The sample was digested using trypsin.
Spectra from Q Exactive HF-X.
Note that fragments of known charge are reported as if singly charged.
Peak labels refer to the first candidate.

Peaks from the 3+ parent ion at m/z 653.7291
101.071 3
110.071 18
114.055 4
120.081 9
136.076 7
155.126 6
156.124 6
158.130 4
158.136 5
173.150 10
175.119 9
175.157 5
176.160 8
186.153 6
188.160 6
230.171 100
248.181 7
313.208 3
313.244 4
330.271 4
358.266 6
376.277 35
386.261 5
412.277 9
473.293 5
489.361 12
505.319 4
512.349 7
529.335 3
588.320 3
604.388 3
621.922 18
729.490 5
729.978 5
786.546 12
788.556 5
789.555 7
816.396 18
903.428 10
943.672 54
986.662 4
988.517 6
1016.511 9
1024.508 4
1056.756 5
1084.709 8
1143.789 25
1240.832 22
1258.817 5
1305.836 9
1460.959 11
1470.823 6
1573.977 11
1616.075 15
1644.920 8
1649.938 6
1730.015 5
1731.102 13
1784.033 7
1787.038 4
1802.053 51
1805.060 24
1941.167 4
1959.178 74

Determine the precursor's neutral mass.
First m/z − 1.00728, then × 3: 1958.165 Da.

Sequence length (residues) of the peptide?
Residues: 11.

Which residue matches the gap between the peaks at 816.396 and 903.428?
Gap: 87.032 | Match: serine (S) | Residue mass: 87.032

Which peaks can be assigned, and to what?
376.277 (y1 +K(+229.16)), 489.361 (y2 +L), 943.672 (y4 +PK(+229.16)), 1056.756 (y5 +L), 1143.789 (y6 +S), 1258.817 (y7 +D), 1616.075 (y8 +K(+229.16)), 1731.102 (y9 +D), 114.055 (b1 +(+42.01)-A), 816.396 (b5), 903.428 (b6 +S), 1016.511 (b7 +L), 1470.823 (b9 +PK(+229.16)), 358.266 (y1-H2O), 988.517 (a7), 1959.178 (parent), 588.320 (int. DDK(+229.16)), 230.171 (intact tag)

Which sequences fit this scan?
(+42.01)-ADDK(+229.16)DSLPK(+229.16)LK(+229.16)
Confidence in the match: very high, 99%

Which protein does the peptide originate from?
SLC35A4 upstream open reading frame protein (SLC35A4, L0R6Q1), residues 2 to 12.

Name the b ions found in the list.
b1, b5, b6, b7 and b9.

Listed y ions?
y1, y2, y4, y5, y6, y7, y8 and y9.

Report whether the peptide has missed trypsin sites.
The chain stayed uncut after K4 and K9, which makes 2.